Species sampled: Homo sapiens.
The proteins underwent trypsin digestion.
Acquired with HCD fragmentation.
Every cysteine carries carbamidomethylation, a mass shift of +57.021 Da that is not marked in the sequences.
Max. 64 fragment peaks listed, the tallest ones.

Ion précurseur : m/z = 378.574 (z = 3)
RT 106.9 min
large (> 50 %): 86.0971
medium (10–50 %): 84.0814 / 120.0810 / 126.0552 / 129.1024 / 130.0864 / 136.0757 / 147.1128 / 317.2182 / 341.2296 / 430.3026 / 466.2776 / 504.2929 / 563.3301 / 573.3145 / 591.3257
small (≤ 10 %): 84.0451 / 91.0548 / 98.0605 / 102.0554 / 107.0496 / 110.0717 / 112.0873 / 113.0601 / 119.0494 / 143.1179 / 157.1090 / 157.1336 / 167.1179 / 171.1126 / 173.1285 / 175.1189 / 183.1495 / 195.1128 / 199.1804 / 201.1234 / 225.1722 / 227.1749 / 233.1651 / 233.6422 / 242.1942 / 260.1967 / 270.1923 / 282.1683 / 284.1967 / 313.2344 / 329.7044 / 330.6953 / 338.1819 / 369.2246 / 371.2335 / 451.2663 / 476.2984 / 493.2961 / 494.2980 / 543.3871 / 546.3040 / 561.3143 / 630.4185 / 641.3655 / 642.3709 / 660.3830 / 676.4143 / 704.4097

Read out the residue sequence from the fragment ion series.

Charge 3+ and m/z 378.574 put the neutral mass of the precursor at 1132.700 Da.

y ions, from the C-terminus, starting at water plus a proton (19.018):
y1 147.1128: +128.0950 = K
y2 260.1967: +113.0839 = L/I
y3 317.2182: +57.0215 = G
y4 430.3026: +113.0844 = L/I
y5 543.3871: +113.0845 = L/I
y6 630.4185: +87.0314 = S
Step from the last y ion to MH+: 503.29 = a gap that this step does not resolve

b ladder, starting at 1.007 for a proton, read from the N-terminus:
b2 270.1923: +269.1850 = a gap, perhaps L/I + R
b3 341.2296: +71.0373 = A
b4 504.2929: +163.0633 = Y
b5 591.3257: +87.0328 = S
b6 704.4097: +113.0840 = L/I

These singly charged ions give only part of the sequence: {269.1850}AYSLLGLK. Any L could be I.

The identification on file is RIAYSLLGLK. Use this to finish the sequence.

- RI: calculated 269.185, observed 269.1850
Its calculated mass is 1132.697 Da, and the precursor gives 1132.700.

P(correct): 99%
Annotated peaks: 86.0971 L/I immonium | 136.0757 Y immonium | 563.3301 a5+ | 147.1128 y1+ | 430.3026 y4+ | 317.2182 y3+ | 341.2296 b3+ | 591.3257 b5+ | 129.1024 y1-H2O+ | 84.0814 K-NH3 immonium | 130.0864 y1-NH3+ | 573.3145 b5-H2O+ | 504.2929 b4+ | 476.2984 a4+ | 313.2344 a3+ | 676.4143 a6+ | 173.1285 internal SL-CO | 143.1179 internal LG-CO | 260.1967 y2+ | 704.4097 b6+ | 630.4185 y6+ | 494.2980 b9++ | 543.3871 y5+ | 270.1923 b2+ | 284.1967 internal LLG | 199.1804 internal LL-CO | 171.1126 internal LG | 201.1234 internal SL | 242.1942 a2+ | 112.0873 R-NH3 immonium | 227.1749 internal LL